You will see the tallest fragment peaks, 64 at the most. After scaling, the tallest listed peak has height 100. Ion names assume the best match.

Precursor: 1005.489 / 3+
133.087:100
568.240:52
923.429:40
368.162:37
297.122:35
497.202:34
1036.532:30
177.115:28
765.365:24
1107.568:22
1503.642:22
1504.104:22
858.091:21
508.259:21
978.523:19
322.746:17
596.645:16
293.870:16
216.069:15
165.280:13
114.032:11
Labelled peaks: 508.259 -> y4+ | 765.365 -> y6+ | 923.429 -> y8+ | 1036.532 -> y9+ | 1107.568 -> y10+ | 297.122 -> b3+ | 368.162 -> b4+ | 497.202 -> b5+ | 568.240 -> b6+
Potential peptides:
1. [Gln->pyro-Glu]-QQGAEAVQAQQLAEGASEQALSAQEGFER (confidence 0.90)
Mods: cyclisation to pyroglutamate on the N-terminus | Intensity explained: 50% | Backbone bonds with an ion: 9 of 28 | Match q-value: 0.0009 | Protein: Laminin subunit beta-3 (LAMB3, Q13751) | Organism: Homo sapiens | Precursor neutral mass: 3013.445 Da

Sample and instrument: The biological source of the sample is Homo sapiens. Recorded for this sample: strain: A431; extract: RNA pulldown, in-gel tryptic digest. Protease for the digest: trypsin. Precursors were fragmented using HCD; instrument: Orbitrap Fusion.